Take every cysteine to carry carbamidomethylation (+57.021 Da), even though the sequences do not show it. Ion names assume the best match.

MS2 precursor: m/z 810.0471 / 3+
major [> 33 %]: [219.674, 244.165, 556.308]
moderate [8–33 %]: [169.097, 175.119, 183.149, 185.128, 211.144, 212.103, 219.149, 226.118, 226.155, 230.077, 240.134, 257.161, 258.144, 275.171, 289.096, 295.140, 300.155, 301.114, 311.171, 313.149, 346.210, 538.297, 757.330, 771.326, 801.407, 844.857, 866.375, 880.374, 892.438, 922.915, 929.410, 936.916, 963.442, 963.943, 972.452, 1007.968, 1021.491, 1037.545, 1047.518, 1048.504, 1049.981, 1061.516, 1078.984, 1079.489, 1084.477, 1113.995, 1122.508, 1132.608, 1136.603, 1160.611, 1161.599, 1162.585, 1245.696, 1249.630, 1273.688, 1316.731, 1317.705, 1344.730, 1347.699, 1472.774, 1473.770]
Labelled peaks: y2 = 244.165; y6 = 556.308; y17²⁺ = 892.438; y18²⁺ = 972.452; y19²⁺ = 1007.968; y21²⁺ = 1122.508; b2 = 185.128; b3 = 300.155; y2-H2O = 226.155; y6-H2O = 538.297; y18-H2O²⁺ = 963.442; y18-NH3²⁺ = 963.943; y21-NH3²⁺ = 1113.995; internal PAG = 226.118; internal ACG = 289.096; internal DNA = 301.114; internal PAGS = 313.149
Assignment: ALDNACGAFININEFALPAGSPK, carrying a calcium ion in place of two protons (+37.947 Da) at an undetermined site
Assignment confidence: 40%
Next best: nothing close

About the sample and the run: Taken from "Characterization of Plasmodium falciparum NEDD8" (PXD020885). Derived from Saccharomyces cerevisiae. Recorded for this sample: strain: BY4741; material: anti-HA immunoprecipitate of cell lysate; genotype: rub1 deletion expressing HA-tagged yeast Rub1; treatment: anti-HA immunoprecipitation; medium: YPD; extract: in-gel tryptic digest. Enzyme: trypsin. The instrument in this experiment was Q Exactive HF; ions were fragmented by HCD.